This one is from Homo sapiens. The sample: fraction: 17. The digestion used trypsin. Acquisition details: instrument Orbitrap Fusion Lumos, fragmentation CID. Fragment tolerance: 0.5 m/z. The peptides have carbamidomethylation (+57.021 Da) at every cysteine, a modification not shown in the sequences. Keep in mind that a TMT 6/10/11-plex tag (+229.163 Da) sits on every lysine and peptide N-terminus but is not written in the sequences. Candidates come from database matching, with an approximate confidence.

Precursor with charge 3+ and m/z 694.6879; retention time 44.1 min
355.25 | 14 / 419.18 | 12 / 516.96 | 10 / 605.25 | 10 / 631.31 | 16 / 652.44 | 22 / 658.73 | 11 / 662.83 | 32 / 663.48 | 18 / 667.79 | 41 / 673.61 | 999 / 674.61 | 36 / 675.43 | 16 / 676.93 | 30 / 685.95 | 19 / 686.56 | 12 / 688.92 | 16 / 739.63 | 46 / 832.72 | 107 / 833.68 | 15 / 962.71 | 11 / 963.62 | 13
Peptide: KVWCTTNEGEPM(ox)R - very likely, 90%
Precursor error: -1.0 ppm | Explained intensity: 7% | Protein match: E3 ubiquitin-protein ligase UBR4 (UBR4, Q5T4S7) | Location: 4427-4439 | Organism: Homo sapiens | Precursor neutral mass: 2081.042 Da
Interpreted peaks:
mz,ion
832.72,b10(2+)